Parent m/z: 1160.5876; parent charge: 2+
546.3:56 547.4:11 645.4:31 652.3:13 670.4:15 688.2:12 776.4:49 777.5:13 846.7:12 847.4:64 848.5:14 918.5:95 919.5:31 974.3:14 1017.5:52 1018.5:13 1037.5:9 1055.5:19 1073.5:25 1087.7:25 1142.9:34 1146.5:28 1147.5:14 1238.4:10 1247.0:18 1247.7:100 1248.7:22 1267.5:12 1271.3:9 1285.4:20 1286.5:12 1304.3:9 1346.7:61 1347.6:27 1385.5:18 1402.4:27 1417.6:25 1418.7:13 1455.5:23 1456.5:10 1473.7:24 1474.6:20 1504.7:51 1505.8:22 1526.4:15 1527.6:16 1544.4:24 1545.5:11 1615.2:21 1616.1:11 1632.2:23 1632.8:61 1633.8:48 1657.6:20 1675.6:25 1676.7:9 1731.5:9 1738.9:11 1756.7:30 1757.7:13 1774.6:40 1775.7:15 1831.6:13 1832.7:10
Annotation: 546.3 is y5, 645.4 is y6 +V, 776.4 is y7 +M, 847.4 is y8 +A, 918.5 is y9 +A, 1017.5 is y10 +V, 1146.5 is y11 +E, 1247.7 is y12 +T, 1346.7 is y13 +V, 1417.6 is y14 +A, 1504.7 is y15 +S, 1632.8 is y16 +Q, 688.2 is b7, 974.3 is b10 +QSA, 1073.5 is b11 +V, 1473.7 is b15, 670.4 is b7-18, 1055.5 is b11-18, 1385.5 is b14-17, 1527.6 is b16-17, 1657.6 is b17-18, 547.4 is y5 13C, 777.5 is y7 13C, 848.5 is y8 13C, 919.5 is y9 13C, 1018.5 is y10 13C, 1147.5 is y11 13C, 1248.7 is y12 13C, 1347.6 is y13 13C, 1418.7 is y14 13C, 1474.6 is b15 13C, 1505.8 is y15 13C, 1633.8 is y16 13C
Ranked matches:
  LSGETTVQSAVTEVAAMVGENVK [0.99]
Modified residues: none
Chemical formula: C97H166N26O37S
Mass error: -0.9 ppm
Cleavages seen: 12 of 22
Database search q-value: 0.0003
Residues the ladder does not order: L1-V7, G19-K23

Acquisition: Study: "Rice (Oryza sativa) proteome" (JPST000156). The sample analysed here came from Oryza sativa. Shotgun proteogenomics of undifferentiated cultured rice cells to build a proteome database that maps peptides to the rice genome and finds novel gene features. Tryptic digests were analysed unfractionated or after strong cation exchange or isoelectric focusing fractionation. The digesting enzyme was trypsin. Tandem mass spectra were obtained on LTQ Orbitrap. Fragments were measured at unit resolution, so match them within 0.5 m/z.